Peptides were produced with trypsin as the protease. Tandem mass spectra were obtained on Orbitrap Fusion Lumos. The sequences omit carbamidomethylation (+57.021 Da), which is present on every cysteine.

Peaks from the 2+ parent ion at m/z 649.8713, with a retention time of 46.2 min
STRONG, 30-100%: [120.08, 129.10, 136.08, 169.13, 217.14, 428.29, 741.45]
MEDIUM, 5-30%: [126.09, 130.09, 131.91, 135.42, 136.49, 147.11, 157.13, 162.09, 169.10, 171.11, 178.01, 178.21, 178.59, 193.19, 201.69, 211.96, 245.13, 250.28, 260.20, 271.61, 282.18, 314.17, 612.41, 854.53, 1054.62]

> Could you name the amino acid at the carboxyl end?
Lysine, i.e. K.

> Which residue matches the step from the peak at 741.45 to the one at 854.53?
For a gap of 113.08, the match is leucine or isoleucine (L/I), with residue mass 113.08.

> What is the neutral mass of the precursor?
A neutral mass of 1297.728 Da follows from (m/z − 1.00728) × 2.

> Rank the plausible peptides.
#1 LMEALEALPAIK (confidence 0.99)

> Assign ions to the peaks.
147.11 y(1); 260.20 y(2); 428.29 y(4); 612.41 y(6); 741.45 y(7); 854.53 y(8); 1054.62 y(10); 245.13 b(2); 129.10 y(1)-H2O; 130.09 y(1)-NH3; 217.14 a(2); 169.10 int PA; 282.18 int ALP; 314.17 int EAL

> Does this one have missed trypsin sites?
Count: 0.

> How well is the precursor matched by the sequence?
The calculated value is m/z 649.8731, and the resulting error is -2.7 ppm.